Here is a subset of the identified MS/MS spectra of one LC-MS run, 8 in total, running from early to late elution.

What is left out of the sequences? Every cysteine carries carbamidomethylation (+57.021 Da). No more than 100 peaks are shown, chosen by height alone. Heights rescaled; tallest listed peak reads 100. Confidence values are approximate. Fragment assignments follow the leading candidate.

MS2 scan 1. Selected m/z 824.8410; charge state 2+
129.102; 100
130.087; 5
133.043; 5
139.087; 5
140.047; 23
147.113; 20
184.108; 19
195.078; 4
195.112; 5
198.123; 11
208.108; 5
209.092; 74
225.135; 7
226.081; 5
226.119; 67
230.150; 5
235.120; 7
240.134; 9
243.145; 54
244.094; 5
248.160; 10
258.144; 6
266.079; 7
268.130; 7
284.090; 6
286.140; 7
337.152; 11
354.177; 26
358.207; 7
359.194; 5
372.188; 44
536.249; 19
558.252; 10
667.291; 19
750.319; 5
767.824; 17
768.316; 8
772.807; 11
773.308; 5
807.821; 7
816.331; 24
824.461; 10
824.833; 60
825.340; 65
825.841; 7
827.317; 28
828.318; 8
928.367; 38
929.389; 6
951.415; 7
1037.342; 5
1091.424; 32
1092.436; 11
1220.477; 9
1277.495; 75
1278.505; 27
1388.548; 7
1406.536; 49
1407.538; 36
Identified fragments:
147.113,y1 +K
248.160,y2 +T
536.249,y4 +CQ
667.291,y5 +M
827.317,y6 +C
928.367,y7 +T
1091.424,y8 +Y
1220.477,y9 +E
1277.495,y10 +G
1406.536,y11 +E
767.824,y12(2+) +K
243.145,b2 +NK
372.188,b3 +E
558.252,b5 +GE
129.102,y1-18
130.087,y1-17
230.150,y2-18
358.207,y3-18
359.194,y3-17
225.135,b2-18
226.119,b2-17
354.177,b3-18
816.331,parent-17(2+)
240.134,int KE-18
258.144,int KE
133.043,C(cam) immonium
828.318,y6+i
1092.436,y8+i
1278.505,y10+i
1407.538,y11+i
Putative peptide: NKEGEYTCMCQTK (confidence 0.99)
Mods: only the fixed ones
Molecular formula: C65H105N19O25S3
Matched intensity: 66%

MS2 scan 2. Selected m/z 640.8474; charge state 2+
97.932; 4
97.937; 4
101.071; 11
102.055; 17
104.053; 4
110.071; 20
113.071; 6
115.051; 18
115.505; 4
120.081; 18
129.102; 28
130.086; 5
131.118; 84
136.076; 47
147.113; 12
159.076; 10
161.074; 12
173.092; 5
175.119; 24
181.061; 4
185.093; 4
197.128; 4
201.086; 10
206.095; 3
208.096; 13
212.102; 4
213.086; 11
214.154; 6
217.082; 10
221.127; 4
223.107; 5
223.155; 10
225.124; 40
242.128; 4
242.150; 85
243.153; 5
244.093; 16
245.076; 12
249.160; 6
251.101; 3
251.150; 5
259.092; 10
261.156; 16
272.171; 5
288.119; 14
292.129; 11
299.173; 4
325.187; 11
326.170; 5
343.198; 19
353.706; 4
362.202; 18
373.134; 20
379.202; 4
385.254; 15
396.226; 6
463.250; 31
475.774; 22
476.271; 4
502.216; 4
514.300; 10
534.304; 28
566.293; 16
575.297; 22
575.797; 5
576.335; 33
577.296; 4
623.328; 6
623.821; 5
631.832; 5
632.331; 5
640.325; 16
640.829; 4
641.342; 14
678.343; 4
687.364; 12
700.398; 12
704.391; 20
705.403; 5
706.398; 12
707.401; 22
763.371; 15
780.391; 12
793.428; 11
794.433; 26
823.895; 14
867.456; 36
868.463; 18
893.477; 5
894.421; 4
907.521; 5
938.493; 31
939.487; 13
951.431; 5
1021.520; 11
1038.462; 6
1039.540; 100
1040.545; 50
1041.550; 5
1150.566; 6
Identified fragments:
147.113,y1 +K
261.156,y3 +GG
362.202,y4 +T
463.250,y5 +T
576.335,y6 +L
704.391,y7 +Q
867.456,y8 +Y
938.493,y9 +A
1039.540,y10 +T
242.150,b2 +LQ
343.198,b3 +T
577.296,b5 +AY
129.102,y1-18
130.086,y1-17
687.364,y7-17
1150.566,y11-17
575.297,y11-18(2+)
225.124,b2-17
325.187,b3-18
326.170,b3-17
396.226,b4-18
214.154,a2
115.051,int GG
159.076,int TG
173.092,int TA
292.129,int YQ
101.071,Q immonium
136.076,Y immonium
243.153,b2+i
575.797,y11-18(2+)+i
868.463,y8+i
1040.545,y10+i
1041.550,y10+2i
Putative peptide: LQTAYQLTTGGK (confidence 0.99)
Mods: none
Molecular formula: C56H93N15O19
Matched intensity: 50%

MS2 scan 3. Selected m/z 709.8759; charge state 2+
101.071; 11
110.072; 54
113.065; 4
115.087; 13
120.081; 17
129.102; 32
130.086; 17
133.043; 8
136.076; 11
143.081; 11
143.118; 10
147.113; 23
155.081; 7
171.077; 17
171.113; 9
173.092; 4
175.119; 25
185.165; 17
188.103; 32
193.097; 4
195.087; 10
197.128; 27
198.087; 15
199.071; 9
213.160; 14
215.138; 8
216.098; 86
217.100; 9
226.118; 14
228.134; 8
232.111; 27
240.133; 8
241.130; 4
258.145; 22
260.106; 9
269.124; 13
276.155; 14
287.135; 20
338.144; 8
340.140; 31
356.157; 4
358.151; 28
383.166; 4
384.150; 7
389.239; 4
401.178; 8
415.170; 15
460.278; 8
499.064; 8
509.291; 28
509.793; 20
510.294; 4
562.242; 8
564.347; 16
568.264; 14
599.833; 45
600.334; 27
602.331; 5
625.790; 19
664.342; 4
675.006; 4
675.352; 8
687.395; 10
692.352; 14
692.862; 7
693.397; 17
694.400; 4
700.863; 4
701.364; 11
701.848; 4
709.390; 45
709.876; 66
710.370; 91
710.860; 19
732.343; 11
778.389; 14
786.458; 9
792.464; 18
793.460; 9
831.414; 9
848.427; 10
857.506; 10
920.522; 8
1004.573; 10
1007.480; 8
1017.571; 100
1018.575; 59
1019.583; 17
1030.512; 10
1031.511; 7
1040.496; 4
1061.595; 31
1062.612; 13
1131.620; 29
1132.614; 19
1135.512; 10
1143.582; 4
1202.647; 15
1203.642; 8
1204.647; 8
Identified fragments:
147.113,y1 +K
276.155,y2 +E
389.239,y3 +I
460.278,y4 +A
687.395,y6 +VQ
786.458,y7 +V
857.506,y8 +A
1004.573,y9 +F
1061.595,y10 +G
599.833,y11(2+) +H
358.151,b3 +GYH
415.170,b4 +G
562.242,b5 +F
732.343,b7 +AV
831.414,b8 +V
1030.512,b10 +QA
1143.582,b11 +I
129.102,y1-18
130.086,y1-17
258.145,y2-18
340.140,b3-18
193.097,a2
700.863,parent-18(2+)
701.364,parent-17(2+)
709.876,parent(2+)
101.071,Q immonium
110.072,H immonium
120.081,F immonium
136.076,Y immonium
600.334,y11(2+)+i
1031.511,b10+i
Putative peptide: GYHGFAVVQAIEK (confidence 0.99)
Mods: none
Molecular formula: C66H99N17O18
Matched intensity: 33%

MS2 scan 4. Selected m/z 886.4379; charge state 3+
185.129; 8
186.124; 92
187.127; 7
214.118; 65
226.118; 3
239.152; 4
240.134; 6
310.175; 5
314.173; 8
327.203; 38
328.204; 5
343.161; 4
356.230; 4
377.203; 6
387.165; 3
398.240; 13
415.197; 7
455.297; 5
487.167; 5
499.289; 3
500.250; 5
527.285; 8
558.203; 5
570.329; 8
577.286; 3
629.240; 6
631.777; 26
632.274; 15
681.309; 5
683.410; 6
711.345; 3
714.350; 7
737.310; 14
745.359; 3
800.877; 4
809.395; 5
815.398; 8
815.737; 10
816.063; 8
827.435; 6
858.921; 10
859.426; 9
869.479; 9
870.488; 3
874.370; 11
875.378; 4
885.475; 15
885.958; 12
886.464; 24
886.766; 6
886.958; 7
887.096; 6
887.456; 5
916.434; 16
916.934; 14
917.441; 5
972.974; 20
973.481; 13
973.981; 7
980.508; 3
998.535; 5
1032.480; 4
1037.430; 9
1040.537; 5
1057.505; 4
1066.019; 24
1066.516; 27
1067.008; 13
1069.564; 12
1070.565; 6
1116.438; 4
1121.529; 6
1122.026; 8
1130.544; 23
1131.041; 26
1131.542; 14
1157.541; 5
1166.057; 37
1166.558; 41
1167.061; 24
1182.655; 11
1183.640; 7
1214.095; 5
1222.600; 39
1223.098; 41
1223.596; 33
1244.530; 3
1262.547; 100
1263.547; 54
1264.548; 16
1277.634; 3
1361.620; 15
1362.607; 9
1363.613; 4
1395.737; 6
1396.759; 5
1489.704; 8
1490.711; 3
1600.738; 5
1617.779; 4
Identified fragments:
377.203,y3 +TEK
577.286,y5 +AE
737.310,y6 +C
874.370,y7 +H
1037.430,y8 +Y
1262.547,y10 +PQ
631.777,y10(2+)
1361.620,y11 +V
681.309,y11(2+)
1489.704,y12 +K
745.359,y12(2+)
1617.779,y13 +Q
809.395,y13(2+)
858.921,y14(2+) +V
916.434,y15(2+) +D
972.974,y16(2+) +L
1066.019,y17(2+) +W
1130.544,y18(2+) +E
1166.057,y19(2+) +A
1222.600,y20(2+) +L
815.398,y20(3+)
214.118,b2 +NV
327.203,b3 +L
398.240,b4 +A
527.285,b5 +E
1040.537,b9
1244.530,y10-18
1600.738,y13-17
800.877,y13-17(2+)
1057.505,y17-17(2+)
1121.529,y18-18(2+)
1157.541,y19-17(2+)
1214.095,y20-17(2+)
310.175,b3-17
186.124,a2
499.289,a5
185.129,int LA
226.118,int PQ
314.173,int LAE
343.161,int DVQ
356.230,int VQK
387.165,int AEW
415.197,int WLD
455.297,int VQKV
500.250,int LAEW
187.127,a2+i
328.204,b3+i
632.274,y10(2+)+i
815.737,y20(3+)+i
859.426,y14(2+)+i
875.378,y7+i
916.934,y15(2+)+i
917.441,y15(2+)+2i
973.481,y16(2+)+i
973.981,y16(2+)+2i
1066.516,y17(2+)+i
1122.026,y18-18(2+)+i
1131.041,y18(2+)+i
1131.542,y18(2+)+2i
1166.558,y19(2+)+i
1167.061,y19(2+)+2i
1223.098,y20(2+)+i
1223.596,y20(2+)+2i
1263.547,y10+i
1264.548,y10+2i
1490.711,y12+i
Putative peptide: NVLAEWLDVQKVPQYHCAETEK (confidence 0.99)
Mods: only the fixed ones
Molecular formula: C118H181N31O37S
Matched intensity: 82%

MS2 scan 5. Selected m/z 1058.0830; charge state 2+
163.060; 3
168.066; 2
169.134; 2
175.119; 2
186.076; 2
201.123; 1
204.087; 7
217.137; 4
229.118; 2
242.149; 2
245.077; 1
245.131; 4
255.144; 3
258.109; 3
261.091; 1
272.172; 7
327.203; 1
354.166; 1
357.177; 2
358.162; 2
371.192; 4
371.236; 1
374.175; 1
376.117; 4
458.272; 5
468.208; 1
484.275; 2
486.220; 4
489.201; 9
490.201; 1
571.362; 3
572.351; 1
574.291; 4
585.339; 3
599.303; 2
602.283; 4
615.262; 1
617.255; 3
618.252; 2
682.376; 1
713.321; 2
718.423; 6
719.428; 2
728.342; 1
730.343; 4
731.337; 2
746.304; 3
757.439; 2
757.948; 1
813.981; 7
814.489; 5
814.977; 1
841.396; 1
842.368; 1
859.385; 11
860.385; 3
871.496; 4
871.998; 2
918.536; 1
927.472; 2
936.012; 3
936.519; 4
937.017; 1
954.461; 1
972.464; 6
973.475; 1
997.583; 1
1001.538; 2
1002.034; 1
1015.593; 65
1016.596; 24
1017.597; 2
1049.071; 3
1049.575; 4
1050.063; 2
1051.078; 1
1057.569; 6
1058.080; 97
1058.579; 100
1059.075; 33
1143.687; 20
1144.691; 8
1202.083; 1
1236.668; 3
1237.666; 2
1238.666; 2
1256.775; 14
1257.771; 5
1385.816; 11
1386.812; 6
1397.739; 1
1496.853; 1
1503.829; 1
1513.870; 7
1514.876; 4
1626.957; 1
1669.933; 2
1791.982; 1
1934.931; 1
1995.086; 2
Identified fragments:
175.119,y1 +R
272.172,y2 +P
371.236,y3 +V
458.272,y4 +S
571.362,y5 +I
718.423,y6 +F
918.536,y8 +TV
1015.593,y9 +P
1143.687,y10 +K
572.351,y10(2+)
1256.775,y11 +L
1385.816,y12 +E
1513.870,y13 +Q
757.439,y13(2+)
1626.957,y14 +L
813.981,y14(2+)
871.496,y15(2+) +D
936.012,y16(2+) +E
1001.538,y17(2+) +M
245.131,b2 +IM
374.175,b3 +E
489.201,b4 +D
602.283,b5 +L
730.343,b6 +Q
859.385,b7 +E
972.464,b8 +L
1397.739,b12
255.144,y2-17
997.583,y9-18
1496.853,y13-17
713.321,b6-17
842.368,b7-17
954.461,b8-18
217.137,a2
574.291,a5
1049.071,parent-18(2+)
1058.080,parent(2+)
201.123,int TV
229.118,int DL
242.149,int LQ
245.077,int ED
258.109,int QE
261.091,int ME
327.203,int KPT
357.177,int DLQ
358.162,int EDL
371.192,int LQE
376.117,int MED
484.275,int LQEL
486.220,int EDLQ
490.201,b4+i
719.428,y6+i
814.489,y14(2+)+i
860.385,b7+i
871.998,y15(2+)+i
936.519,y16(2+)+i
937.017,y16(2+)+2i
973.475,b8+i
1002.034,y17(2+)+i
1016.596,y9+i
1017.597,y9+2i
1049.575,parent-18(2+)+i
1058.579,parent(2+)+i
1059.075,parent(2+)+2i
1144.691,y10+i
1257.771,y11+i
1386.812,y12+i
1514.876,y13+i
Putative peptide: IMEDLQELKPTVFISVPR (confidence 0.99)
Mods: none
Molecular formula: C96H159N23O28S
Matched intensity: 90%

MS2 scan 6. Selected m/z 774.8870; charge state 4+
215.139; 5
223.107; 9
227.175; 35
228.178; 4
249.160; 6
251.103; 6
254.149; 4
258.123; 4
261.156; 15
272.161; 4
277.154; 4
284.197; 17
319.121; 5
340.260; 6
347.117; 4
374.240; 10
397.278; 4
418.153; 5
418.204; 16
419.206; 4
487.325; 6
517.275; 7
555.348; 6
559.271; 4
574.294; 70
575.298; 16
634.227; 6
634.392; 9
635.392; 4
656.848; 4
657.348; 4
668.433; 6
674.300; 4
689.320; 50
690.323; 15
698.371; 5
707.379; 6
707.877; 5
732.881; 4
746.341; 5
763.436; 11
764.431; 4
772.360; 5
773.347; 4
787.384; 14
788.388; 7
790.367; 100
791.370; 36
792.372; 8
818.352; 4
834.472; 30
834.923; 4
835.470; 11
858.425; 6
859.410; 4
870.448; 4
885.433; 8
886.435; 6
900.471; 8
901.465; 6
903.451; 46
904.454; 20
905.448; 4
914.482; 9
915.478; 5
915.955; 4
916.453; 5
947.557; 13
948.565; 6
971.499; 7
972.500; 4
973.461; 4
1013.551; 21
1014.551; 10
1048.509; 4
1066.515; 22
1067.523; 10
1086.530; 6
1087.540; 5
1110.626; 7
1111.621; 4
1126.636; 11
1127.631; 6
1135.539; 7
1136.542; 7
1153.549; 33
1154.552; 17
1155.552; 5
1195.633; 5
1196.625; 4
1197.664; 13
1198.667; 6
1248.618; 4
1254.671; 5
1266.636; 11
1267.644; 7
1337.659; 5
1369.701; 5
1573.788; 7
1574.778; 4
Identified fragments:
418.204,y3 +NER
517.275,y4 +V
574.294,y5 +G
689.320,y6 +D
790.367,y7 +T
903.451,y8 +L
1066.515,y9 +Y
1153.549,y10 +S
1266.636,y11 +L
1337.659,y12 +A
227.175,b2 +LI
340.260,b3 +L
914.482,b8
1013.551,b9 +V
1126.636,b10 +L
1197.664,b11 +A
656.848,b12(2+) +D
707.379,b13(2+) +T
1573.788,b14 +C
787.384,b14(2+)
915.955,b16(2+) +WA
772.360,y7-18
885.433,y8-18
1048.509,y9-18
1135.539,y10-18
1248.618,y11-18
698.371,b13-18(2+)
215.139,int LT
223.107,int SY-28
249.160,int YL-28
251.103,int SY
254.149,int ALS-18
258.123,int WA
272.161,int ALS
277.154,int YL
319.121,int CW-28
347.117,int CW
418.153,int CWA
228.178,b2+i
419.206,y3+i
575.298,y5+i
657.348,b12(2+)+i
690.323,y6+i
707.877,b13(2+)+i
791.370,y7+i
792.372,y7+2i
886.435,y8-18+i
904.454,y8+i
915.478,b8+i
916.453,b16(2+)+i
1014.551,b9+i
1067.523,y9+i
1127.631,b10+i
1136.542,y10-18+i
1154.552,y10+i
1155.552,y10+2i
1198.667,b11+i
1267.644,y11+i
1574.778,b14+i
Putative peptide: LILSDDKEVLADTCWALSYLTDGVNER (confidence 0.99)
Mods: only the fixed ones
Molecular formula: C135H214N34O47S
Matched intensity: 73%
Probably mixed in: VALITGITGQDGSYLAEFLLNK (3+, m/z 775.09): y2 261.156, b3 284.197, y3 374.240, b4 397.278, y4 487.325, b6 555.348, y5 634.392, b7 668.433, y6 763.436, y7 834.472, y8 947.557, y11 1254.671, y12 1369.701

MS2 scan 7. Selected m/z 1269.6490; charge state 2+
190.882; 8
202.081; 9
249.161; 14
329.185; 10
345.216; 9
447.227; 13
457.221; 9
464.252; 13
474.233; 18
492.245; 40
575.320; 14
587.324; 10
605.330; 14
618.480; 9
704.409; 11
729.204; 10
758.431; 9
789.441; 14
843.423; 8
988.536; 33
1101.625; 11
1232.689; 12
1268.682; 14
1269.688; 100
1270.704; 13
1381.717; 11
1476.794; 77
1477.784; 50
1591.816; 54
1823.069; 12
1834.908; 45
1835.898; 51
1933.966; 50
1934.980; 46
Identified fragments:
575.320,y4
789.441,y6 +TL
988.536,y8 +AQ
1101.625,y9 +L
1232.689,y10 +M
1476.794,y12 +PF
1591.816,y13 +D
1834.908,y15 +NE
1933.966,y16 +V
492.245,b5
605.330,b6 +I
704.409,b7 +V
474.233,b5-18
587.324,b6-18
249.161,a2
464.252,a5
329.185,int GSAI
1835.898,y15+i
1934.980,y16+i
Putative peptide: IYGSAIVNEDPFMLAQTLEWIK (confidence 0.90)
Mods: none
Molecular formula: C118H180N26O34S
Matched intensity: 65%

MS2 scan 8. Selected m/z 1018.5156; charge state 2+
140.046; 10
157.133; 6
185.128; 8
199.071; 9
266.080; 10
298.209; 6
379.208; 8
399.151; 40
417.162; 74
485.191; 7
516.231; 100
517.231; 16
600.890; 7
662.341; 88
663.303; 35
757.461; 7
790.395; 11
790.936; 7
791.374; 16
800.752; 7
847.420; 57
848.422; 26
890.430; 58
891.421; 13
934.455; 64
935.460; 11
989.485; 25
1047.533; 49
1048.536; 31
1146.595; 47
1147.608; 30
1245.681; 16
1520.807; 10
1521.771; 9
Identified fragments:
379.208,y3 +GFR
662.341,y5 +PW
790.395,y7 +GA
847.420,y8 +G
934.455,y9 +S
1047.533,y10 +L
1146.595,y11 +V
1245.681,y12 +V
1520.807,y14 +FQ
417.162,b4
516.231,b5 +V
663.303,b6 +F
890.430,b8 +QV
989.485,b9 +V
399.151,b4-18
517.231,b5+i
848.422,y8+i
935.460,y9+i
1048.536,y10+i
1147.608,y11+i
Putative peptide: (ac)-ASSEVFQVVLSGGAPWGFR (confidence 0.99)
Mods: acetylation on the N-terminus
Molecular formula: C94H138N24O27
Matched intensity: 87%

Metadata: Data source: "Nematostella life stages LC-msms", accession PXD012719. Source species: Nematostella vectensis. The study compares proteomes, especially toxin abundances, across life stages of the sea anemone Nematostella vectensis. Unfertilized eggs (4 replicates) were re-run separately from other stages to avoid carry-over of abundant adult toxins, and one adult female sample was re-run for comparability with the earlier dataset. Proteins were digested with trypsin. Mass spectrometer Q Exactive, fragmentation HCD.